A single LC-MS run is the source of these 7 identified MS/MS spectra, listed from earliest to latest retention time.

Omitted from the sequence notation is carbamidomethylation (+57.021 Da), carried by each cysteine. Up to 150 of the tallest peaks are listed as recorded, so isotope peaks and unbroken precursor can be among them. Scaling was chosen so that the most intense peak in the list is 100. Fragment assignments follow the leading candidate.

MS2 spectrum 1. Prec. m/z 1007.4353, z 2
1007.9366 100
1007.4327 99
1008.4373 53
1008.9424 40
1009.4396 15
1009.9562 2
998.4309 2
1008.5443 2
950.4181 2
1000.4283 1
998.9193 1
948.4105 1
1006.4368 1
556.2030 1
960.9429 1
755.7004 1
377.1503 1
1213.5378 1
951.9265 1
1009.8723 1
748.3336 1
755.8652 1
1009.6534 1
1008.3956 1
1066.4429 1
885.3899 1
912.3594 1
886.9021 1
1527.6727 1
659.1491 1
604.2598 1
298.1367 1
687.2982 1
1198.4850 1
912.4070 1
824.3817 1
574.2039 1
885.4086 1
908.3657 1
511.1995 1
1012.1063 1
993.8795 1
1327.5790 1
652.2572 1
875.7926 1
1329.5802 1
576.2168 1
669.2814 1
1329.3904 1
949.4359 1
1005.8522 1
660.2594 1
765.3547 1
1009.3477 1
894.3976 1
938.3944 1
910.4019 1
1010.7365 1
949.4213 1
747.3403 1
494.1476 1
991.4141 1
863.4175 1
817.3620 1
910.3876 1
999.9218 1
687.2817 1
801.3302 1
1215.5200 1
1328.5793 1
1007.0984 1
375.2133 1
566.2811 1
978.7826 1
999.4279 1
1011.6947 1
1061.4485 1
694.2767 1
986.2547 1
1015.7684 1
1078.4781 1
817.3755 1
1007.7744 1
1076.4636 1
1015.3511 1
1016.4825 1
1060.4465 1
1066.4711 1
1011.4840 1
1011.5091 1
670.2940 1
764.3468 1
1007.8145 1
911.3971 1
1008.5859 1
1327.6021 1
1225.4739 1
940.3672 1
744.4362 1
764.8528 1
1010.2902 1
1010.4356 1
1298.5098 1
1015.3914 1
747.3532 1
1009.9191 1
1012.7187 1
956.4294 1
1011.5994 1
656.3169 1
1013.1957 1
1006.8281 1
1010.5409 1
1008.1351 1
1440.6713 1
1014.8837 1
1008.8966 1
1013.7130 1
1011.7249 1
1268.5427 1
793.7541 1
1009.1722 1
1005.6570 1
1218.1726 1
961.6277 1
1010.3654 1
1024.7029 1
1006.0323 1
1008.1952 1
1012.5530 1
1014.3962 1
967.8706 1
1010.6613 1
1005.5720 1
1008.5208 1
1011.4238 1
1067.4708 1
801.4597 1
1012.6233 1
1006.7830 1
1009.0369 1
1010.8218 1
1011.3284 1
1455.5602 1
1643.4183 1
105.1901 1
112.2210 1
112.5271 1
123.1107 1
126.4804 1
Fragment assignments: 1007.9366 -> p 2+ isotope | 1007.4327 -> p 2+ | 998.4309 -> p-H2O 2+ | 998.9193 -> p-NH3 2+ | 948.4105 -> y8 | 556.2030 -> b5-H2O | 1213.5378 -> y10 | 1066.4429 -> b9 | 1527.6727 -> y13 | 687.2982 -> b6 | 574.2039 -> b5 | 885.4086 -> y15 2+ | 1327.5790 -> y11 | 1329.5802 -> y11 2nd isotope | 669.2814 -> b6-H2O | 765.3547 -> y13 2+ 2nd isotope | 938.3944 -> b8 | 910.4019 -> a8 | 949.4213 -> y8 isotope | 999.9218 -> p-NH3 2+ 2nd isotope | 801.3302 -> b7 | 1328.5793 -> y11 isotope | 999.4279 -> p-NH3 2+ isotope | 817.3755 -> y7 | 1076.4636 -> y9 | 764.3468 -> y13 2+ | 911.3971 -> a8 isotope | 764.8528 -> y13 2+ isotope | 1440.6713 -> y12 | 1268.5427 -> b11
Top hit: DENQSINHQMAQEDAQR [high, 99%]
Modified residues: none
Monoisotopic mass: 2012.8606 Da
Precursor mass error: -2.3 ppm
Intensity explained: 56%
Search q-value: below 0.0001

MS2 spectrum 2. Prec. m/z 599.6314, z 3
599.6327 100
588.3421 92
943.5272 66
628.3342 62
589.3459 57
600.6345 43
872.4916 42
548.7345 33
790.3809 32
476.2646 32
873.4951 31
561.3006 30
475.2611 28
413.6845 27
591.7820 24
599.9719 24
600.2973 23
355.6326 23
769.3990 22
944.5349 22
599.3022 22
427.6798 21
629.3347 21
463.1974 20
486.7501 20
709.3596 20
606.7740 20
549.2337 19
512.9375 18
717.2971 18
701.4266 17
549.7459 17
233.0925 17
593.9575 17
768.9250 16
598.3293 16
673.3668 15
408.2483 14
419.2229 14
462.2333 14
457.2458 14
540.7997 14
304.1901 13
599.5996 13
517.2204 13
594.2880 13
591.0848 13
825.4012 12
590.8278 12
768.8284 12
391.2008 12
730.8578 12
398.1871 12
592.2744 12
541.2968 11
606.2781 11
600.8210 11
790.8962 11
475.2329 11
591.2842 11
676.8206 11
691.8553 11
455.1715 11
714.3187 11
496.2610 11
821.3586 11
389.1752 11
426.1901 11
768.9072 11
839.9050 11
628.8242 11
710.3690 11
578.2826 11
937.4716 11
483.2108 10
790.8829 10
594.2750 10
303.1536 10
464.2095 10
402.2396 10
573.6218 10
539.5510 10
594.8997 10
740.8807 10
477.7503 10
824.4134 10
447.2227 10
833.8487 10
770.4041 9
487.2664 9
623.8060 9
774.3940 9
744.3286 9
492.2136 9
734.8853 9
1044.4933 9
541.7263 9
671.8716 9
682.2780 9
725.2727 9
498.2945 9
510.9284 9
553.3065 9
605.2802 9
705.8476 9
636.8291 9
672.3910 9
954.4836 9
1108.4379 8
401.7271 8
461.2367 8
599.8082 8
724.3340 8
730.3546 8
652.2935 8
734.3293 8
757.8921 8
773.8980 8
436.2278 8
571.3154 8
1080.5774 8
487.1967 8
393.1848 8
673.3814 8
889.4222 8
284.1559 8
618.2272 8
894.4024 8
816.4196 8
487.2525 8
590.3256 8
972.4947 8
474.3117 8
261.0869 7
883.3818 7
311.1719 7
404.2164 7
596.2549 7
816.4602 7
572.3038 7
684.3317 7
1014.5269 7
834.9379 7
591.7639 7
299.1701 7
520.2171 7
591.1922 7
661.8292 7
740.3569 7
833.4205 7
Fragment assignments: 599.6327 -> p 3+ | 588.3421 -> y5 | 943.5272 -> y9 | 589.3459 -> y5 isotope | 872.4916 -> y8 | 548.7345 -> b10 2+ | 873.4951 -> y8 isotope | 475.2611 -> y4 | 599.9719 -> p 3+ isotope | 944.5349 -> y9 isotope | 427.6798 -> b7 2+ | 463.1974 -> b8 2+ | 549.2337 -> b10 2+ isotope | 512.9375 -> y14 3+ | 717.2971 -> b6 | 701.4266 -> y6 | 233.0925 -> a2 | 593.9575 -> p-NH3 3+ | 408.2483 -> y7 2+ | 457.2458 -> y4-H2O | 540.7997 -> y10 2+ | 594.2880 -> p-NH3 3+ isotope | 541.2968 -> y10 2+ isotope | 455.1715 -> b4 | 768.9072 -> y14 2+ | 824.4134 -> y15-H2O 2+ | 671.8716 -> y12 2+ | 605.2802 -> b11 2+ | 571.3154 -> y5-NH3 | 1080.5774 -> y10 | 618.2272 -> b5 | 590.3256 -> y11 2+ | 261.0869 -> b2 | 404.2164 -> y3 | 661.8292 -> b12 2+ | 833.4205 -> y15 2+
Top hit: MEGHYVHAGNIIATQR [high, 99%]
Modified residues: none
Monoisotopic mass: 1795.8788 Da
Precursor mass error: -3.6 ppm
Intensity explained: 37%
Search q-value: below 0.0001

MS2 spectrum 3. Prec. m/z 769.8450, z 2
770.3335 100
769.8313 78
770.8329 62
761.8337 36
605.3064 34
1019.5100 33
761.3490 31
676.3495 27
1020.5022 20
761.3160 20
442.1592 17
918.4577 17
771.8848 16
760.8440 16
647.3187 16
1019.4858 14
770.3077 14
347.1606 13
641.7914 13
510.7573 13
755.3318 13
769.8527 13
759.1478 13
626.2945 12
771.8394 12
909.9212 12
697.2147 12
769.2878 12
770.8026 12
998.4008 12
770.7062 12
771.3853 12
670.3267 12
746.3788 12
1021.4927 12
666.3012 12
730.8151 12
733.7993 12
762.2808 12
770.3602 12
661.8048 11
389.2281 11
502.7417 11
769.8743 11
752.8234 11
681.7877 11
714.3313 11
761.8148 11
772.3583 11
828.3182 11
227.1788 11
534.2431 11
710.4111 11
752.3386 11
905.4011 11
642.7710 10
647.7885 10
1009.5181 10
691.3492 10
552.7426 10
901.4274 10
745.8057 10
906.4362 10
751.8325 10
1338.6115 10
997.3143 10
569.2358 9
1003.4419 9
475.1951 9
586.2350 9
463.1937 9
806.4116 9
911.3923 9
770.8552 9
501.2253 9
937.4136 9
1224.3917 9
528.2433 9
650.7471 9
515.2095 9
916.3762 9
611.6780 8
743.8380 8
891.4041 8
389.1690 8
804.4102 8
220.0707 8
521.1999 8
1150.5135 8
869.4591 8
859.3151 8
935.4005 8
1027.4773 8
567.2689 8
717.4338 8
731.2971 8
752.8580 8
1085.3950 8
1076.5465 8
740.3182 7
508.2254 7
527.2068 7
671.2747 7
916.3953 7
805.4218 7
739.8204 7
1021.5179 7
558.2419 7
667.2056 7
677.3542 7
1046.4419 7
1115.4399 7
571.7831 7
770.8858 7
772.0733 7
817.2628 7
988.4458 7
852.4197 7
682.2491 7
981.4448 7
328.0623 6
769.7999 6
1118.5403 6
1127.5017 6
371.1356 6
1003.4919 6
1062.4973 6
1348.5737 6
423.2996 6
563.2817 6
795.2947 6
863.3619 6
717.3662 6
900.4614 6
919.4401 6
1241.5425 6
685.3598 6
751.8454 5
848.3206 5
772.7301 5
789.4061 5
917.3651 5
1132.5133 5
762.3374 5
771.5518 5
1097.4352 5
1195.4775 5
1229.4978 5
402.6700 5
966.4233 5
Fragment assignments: 605.3064 -> y5 | 1019.5100 -> y9 | 761.3490 -> p-NH3 2+ | 676.3495 -> y6 | 918.4577 -> y8 | 760.8440 -> p-H2O 2+ | 769.8527 -> p 2+ | 626.2945 -> y11 2+ | 901.4274 -> y8-NH3 | 1338.6115 -> y12 | 475.1951 -> MTNQ internal | 916.3762 -> b9-H2O | 389.1690 -> b4 | 804.4102 -> y7 | 567.2689 -> y10-NH3 2+ | 677.3542 -> y6 isotope | 863.3619 -> b8 | 917.3651 -> b9-NH3 | 1132.5133 -> y10-H2O
Top hit: EASTMTNQAESEIK [high, 99%]
Modified residues: none
Monoisotopic mass: 1537.6930 Da
Precursor mass error: -11.4 ppm
Intensity explained: 16%
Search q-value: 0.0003

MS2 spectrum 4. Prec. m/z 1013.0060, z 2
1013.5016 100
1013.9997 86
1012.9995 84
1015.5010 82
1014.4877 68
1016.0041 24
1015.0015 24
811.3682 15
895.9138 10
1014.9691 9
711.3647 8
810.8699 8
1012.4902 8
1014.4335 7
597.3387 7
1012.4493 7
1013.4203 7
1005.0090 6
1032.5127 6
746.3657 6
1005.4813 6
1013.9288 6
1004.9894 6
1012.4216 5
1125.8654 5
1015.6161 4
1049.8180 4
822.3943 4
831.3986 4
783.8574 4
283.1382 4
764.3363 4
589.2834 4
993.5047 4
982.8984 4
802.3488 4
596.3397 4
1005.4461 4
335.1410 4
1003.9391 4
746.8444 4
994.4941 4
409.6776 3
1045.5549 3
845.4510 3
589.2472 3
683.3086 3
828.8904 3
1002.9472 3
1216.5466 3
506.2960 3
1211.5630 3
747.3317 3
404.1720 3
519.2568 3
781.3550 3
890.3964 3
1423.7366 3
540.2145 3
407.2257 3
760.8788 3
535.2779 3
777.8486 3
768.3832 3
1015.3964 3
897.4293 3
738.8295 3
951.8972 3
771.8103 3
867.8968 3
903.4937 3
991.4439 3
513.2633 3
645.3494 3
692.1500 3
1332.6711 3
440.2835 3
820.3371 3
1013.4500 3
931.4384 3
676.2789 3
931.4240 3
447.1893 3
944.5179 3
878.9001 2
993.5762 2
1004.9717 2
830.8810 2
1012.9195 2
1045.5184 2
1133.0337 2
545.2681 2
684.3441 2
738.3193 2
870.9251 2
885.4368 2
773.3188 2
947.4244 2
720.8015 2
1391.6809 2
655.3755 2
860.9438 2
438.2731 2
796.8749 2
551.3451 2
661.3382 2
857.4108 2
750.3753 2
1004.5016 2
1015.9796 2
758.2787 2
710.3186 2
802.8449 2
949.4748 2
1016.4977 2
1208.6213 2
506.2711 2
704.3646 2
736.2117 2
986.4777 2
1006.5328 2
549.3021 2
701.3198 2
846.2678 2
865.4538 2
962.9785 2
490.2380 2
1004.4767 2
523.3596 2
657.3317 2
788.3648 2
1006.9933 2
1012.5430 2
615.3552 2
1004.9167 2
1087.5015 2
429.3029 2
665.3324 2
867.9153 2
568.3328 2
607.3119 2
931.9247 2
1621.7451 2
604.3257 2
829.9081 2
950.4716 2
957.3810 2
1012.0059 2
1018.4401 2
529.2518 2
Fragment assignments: 1013.5016 -> p 2+ isotope | 1013.9997 -> p 2+ 2nd isotope | 1012.9995 -> p 2+ | 1015.5010 -> y10-NH3 | 711.3647 -> b7 | 1032.5127 -> y10 | 831.3986 -> y8-NH3 | 283.1382 -> GPQ internal | 993.5047 -> b10 | 596.3397 -> b6 | 828.8904 -> y16 2+ | 768.3832 -> b8 | 885.4368 -> y17 2+ | 750.3753 -> b8-H2O | 1004.5016 -> p-NH3 2+ | 704.3646 -> y6 | 865.4538 -> b9
Top hit: APSIVQDGPQPSSGLEGMVR [fairly high, 90%]
Modified residues: none
Monoisotopic mass: 2023.9997 Da
Precursor mass error: -1.1 ppm
Intensity explained: 43%
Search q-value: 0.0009

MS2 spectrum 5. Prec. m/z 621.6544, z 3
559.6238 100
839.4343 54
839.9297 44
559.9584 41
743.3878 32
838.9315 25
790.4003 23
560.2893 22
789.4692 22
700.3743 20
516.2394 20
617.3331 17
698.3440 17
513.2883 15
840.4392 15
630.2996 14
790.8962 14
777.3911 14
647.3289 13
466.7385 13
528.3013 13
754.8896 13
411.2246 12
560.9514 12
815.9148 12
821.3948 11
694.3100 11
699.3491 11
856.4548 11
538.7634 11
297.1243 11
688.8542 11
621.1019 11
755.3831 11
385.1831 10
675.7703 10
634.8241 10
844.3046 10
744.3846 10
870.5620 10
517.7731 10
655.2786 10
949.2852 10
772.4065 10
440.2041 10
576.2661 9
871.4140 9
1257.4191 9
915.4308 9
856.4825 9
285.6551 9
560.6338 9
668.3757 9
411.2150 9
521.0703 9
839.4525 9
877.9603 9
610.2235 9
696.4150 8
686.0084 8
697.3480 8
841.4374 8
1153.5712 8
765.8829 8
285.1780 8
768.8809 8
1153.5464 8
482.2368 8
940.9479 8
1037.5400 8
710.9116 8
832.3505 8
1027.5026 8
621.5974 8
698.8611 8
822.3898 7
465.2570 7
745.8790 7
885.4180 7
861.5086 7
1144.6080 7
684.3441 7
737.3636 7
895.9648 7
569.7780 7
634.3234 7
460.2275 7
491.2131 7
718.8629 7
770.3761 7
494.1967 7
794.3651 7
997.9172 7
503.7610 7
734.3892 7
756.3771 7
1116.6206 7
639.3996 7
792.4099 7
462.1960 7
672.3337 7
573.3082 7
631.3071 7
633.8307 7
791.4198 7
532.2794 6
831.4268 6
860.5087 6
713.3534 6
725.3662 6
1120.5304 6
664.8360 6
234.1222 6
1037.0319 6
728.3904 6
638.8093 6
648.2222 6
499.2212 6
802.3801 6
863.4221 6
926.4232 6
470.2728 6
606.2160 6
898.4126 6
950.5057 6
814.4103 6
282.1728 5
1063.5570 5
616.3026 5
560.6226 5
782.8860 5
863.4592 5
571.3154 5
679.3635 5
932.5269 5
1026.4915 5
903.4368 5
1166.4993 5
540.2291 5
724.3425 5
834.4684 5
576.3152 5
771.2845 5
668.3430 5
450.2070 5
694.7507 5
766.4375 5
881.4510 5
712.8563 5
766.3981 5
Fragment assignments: 559.6238 -> y14 3+ | 559.9584 -> y14 3+ isotope | 743.3878 -> y6 | 838.9315 -> y14 2+ | 790.4003 -> b14 2+ | 560.2893 -> y14 3+ 2nd isotope | 617.3331 -> b11 2+ | 698.3440 -> y11 2+ | 630.2996 -> y5 | 790.8962 -> b14 2+ isotope | 754.8896 -> y12 2+ | 744.3846 -> y6 isotope | 856.4825 -> y7 | 839.4525 -> y7-NH3 | 697.3480 -> b12 2+ | 1153.5712 -> y9 | 745.8790 -> y12-H2O 2+ | 631.3071 -> y5 isotope | 633.8307 -> y10 2+ | 725.3662 -> y6-H2O | 470.2728 -> y4 | 560.6226 -> y14 3+ 3rd isotope
Top hit: SVPAIEICHLLCSVHK [high, 99%]
Modified residues: only the fixed ones
Monoisotopic mass: 1861.9543 Da
Precursor mass error: -6.9 ppm
Intensity explained: 26%
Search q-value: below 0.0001

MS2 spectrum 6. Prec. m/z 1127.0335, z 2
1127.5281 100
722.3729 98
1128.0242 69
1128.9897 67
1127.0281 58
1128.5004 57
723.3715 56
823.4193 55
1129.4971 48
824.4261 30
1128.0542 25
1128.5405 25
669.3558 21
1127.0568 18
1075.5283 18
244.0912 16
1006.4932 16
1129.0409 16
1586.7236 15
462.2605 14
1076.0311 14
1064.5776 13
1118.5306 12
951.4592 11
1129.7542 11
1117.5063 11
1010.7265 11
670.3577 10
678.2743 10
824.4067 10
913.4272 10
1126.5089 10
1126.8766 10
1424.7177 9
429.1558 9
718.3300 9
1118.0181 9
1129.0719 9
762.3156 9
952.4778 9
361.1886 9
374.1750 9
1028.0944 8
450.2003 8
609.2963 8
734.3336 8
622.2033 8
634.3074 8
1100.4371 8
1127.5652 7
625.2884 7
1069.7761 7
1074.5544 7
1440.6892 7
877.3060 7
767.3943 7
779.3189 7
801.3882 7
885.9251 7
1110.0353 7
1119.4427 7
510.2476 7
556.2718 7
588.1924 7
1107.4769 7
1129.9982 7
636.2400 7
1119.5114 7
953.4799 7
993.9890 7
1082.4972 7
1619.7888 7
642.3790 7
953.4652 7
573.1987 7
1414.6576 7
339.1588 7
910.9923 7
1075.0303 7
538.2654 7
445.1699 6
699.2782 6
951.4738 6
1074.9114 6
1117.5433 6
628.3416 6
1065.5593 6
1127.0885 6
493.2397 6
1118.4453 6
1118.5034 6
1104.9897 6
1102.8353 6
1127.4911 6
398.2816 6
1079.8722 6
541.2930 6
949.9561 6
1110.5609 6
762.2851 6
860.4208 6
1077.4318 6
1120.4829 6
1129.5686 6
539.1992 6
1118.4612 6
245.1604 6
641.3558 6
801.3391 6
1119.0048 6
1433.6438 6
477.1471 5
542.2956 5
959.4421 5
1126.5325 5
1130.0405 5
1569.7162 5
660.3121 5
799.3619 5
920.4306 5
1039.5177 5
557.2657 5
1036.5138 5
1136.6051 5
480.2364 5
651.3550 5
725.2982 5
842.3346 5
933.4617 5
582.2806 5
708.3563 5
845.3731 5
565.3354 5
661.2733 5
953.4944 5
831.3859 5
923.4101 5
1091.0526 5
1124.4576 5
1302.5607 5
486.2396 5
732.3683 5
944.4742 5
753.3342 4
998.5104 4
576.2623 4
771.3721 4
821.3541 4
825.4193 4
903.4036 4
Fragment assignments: 722.3729 -> y6 | 1127.0281 -> p 2+ | 723.3715 -> y6 isotope | 823.4193 -> y7 | 824.4261 -> y7 isotope | 669.3558 -> b6 | 244.0912 -> b2 | 462.2605 -> y4 | 670.3577 -> b6 isotope | 1100.4371 -> b9-H2O | 556.2718 -> b5 | 538.2654 -> b5-H2O | 951.4738 -> y8 | 1118.4612 -> b9 | 933.4617 -> y8-H2O | 576.2623 -> PYDSL internal
Top hit: ENIQALCECALQTPYDSLK [high, 99%]
Modified residues: only the fixed ones
Monoisotopic mass: 2252.0453 Da
Precursor mass error: +3.2 ppm
Intensity explained: 24%
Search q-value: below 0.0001

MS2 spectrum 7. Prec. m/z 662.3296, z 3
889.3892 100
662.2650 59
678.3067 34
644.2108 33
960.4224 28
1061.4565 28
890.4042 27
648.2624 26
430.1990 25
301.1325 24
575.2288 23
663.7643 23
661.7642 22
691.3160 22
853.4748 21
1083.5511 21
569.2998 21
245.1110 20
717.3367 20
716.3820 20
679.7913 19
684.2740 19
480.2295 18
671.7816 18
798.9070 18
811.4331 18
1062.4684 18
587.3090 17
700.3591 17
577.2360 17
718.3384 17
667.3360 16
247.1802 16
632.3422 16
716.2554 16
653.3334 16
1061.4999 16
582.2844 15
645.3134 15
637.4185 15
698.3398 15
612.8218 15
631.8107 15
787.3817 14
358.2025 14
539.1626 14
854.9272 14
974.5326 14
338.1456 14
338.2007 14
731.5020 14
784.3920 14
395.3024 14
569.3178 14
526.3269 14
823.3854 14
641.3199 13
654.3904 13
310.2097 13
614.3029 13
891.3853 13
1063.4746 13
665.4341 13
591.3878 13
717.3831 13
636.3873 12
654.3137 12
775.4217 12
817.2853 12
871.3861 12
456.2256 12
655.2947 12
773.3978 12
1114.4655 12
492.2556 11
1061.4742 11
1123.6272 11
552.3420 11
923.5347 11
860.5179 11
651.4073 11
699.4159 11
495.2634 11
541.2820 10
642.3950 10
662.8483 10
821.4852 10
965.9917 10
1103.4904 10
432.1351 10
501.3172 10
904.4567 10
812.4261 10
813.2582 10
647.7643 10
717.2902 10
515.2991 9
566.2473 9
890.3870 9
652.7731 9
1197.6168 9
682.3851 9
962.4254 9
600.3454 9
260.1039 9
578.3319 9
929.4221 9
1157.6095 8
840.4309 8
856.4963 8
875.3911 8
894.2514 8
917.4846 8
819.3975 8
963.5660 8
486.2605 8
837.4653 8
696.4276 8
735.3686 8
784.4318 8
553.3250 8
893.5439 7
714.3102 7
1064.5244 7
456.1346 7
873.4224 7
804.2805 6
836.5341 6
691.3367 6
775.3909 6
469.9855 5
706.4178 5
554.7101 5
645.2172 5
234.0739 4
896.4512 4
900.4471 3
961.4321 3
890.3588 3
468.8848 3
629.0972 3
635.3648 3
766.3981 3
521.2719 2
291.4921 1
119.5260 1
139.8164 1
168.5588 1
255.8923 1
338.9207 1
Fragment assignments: 889.3892 -> y8 | 960.4224 -> y9 | 811.4331 -> b7 | 854.9272 -> y16-NH3 2+ | 569.3178 -> b5 | 871.3861 -> y8-H2O | 456.2256 -> b4 | 1061.4742 -> y10 | 890.3870 -> y8 isotope | 682.3851 -> b6 | 260.1039 -> b2 | 961.4321 -> y9 isotope
Top hit: VCPVLIELTAPDSNDDVK [fairly high, 90%]
Modified residues: only the fixed ones
Monoisotopic mass: 1983.9823 Da
Precursor mass error: -7.7 ppm
Intensity explained: 12%
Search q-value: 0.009

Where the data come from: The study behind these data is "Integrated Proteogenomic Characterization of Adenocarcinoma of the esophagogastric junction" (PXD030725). Origin (species): Homo sapiens. Tissue ground under liquid nitrogen, lysed, TCA precipitated, trypsin digested; phosphopeptides enriched by IMAC; nanoElute reversed-phase gradient, timsTOF Pro in PASEF mode. The sample: material: esophagogastric junction tissue. The protease here was trypsin.